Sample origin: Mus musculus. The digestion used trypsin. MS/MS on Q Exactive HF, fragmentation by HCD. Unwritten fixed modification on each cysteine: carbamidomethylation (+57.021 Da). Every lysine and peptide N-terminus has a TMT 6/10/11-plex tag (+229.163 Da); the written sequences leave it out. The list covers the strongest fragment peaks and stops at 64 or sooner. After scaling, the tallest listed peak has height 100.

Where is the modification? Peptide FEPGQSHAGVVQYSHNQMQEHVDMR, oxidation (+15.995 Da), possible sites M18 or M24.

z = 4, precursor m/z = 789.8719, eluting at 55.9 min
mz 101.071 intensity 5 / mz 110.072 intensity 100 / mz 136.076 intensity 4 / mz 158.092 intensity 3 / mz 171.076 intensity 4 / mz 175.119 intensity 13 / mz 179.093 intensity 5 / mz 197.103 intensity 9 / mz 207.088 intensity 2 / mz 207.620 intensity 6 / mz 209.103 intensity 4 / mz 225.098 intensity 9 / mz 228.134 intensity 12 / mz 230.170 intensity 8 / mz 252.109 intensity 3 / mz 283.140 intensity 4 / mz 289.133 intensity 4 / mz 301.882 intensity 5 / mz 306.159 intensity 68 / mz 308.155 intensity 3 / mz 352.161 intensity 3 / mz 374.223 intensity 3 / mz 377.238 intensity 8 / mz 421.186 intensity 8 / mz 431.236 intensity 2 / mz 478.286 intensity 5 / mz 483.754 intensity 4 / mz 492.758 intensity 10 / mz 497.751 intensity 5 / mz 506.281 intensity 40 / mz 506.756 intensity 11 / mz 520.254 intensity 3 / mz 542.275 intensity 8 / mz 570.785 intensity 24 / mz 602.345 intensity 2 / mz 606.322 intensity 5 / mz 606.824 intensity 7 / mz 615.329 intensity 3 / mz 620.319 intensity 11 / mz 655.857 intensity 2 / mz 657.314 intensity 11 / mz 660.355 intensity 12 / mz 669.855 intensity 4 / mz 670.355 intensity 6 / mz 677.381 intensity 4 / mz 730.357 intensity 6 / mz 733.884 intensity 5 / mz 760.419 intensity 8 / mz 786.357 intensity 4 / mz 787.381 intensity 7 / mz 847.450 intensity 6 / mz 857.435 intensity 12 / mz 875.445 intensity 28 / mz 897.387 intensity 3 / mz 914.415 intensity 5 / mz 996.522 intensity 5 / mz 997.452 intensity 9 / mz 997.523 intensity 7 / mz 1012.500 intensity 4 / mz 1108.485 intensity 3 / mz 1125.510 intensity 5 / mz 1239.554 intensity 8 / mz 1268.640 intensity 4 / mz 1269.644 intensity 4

The modification resides on M18; written in full, FEPGQSHAGVVQYSHNQM[+15.9949]QEHVDMR. y2 at 306.159, y3 at 421.186 and y5 at 657.314: consistent with M18, not with M24.

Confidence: 98%
Fragment assignments:
- immonium H, 110.072
- y2, 306.159
- b2, 506.281
- b6, 875.445
- b9^2, 570.785
- y1, 175.119
- b6-18, 857.435
- VQ internal, 228.134
- b4, 660.355
- b7^2, 506.756
- b10^2, 620.319
- y5, 657.314
- SH internal, 225.098
- SH-28 internal, 197.103
- y8-64, 997.452
- b8^2, 542.275
- whole tag, 230.170
- b1, 377.238
- y3, 421.186
- y10-64, 1239.554
- b11^2 isotope, 670.355
- a6, 847.450
- immonium Q, 101.071
- b12^2, 733.884
- y7, 914.415
- a2, 478.286
- y9-64, 1125.510
- b7-18^2, 497.751
- b11^2, 669.855
- y6, 786.357
- immonium Y, 136.076
- HA internal, 209.103
- b7, 1012.500
- PGQ internal, 283.140
- y2-17, 289.133
- y4, 520.254
- y1-17, 158.092
- HVD internal, 352.161
- y7-17, 897.387
- HN internal, 252.109
- SH-18 internal, 207.088